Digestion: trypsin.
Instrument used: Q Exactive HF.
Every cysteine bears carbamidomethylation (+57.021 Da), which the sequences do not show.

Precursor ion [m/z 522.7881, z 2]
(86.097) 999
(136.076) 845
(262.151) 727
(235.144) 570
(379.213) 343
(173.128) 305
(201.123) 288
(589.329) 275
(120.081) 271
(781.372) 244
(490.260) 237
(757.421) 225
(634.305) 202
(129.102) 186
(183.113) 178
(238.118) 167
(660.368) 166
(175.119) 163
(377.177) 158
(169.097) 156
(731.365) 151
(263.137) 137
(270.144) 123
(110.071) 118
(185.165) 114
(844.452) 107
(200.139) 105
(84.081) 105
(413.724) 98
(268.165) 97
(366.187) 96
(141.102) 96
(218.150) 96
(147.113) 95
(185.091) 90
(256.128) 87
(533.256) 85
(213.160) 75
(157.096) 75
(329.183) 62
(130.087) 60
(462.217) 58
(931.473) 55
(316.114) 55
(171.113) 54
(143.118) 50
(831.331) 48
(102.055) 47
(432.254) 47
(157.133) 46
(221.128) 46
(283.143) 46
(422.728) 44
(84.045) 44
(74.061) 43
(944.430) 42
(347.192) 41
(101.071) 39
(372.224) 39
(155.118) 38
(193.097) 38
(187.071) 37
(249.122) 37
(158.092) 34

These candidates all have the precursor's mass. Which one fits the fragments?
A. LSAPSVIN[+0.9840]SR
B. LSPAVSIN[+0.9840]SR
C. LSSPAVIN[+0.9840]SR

LSSPAVIN[+0.9840]SR, candidate C. Matched b and y ions per candidate: 9 for A, 8 for B and 12 for C.

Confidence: high
Peak labels:
175.119,y1
262.151,y2
377.177,y3
490.260,y4
589.329,y5
660.368,y6
757.421,y7
379.213,y7²⁺
844.452,y8
422.728,y8²⁺
931.473,y9
201.123,b2
158.092,y1-NH3
413.724,y8-H2O²⁺
183.113,b2-H2O
270.144,b3-H2O
173.128,a2
141.102,internal PA-CO
143.118,internal AV-CO
157.096,internal SP-CO
169.097,internal PA
171.113,internal AV
185.091,internal SP
185.165,internal VI-CO
213.160,internal VI
238.118,internal SPA-H2O
256.128,internal SPA
268.165,internal PAV
86.097,imm. L/I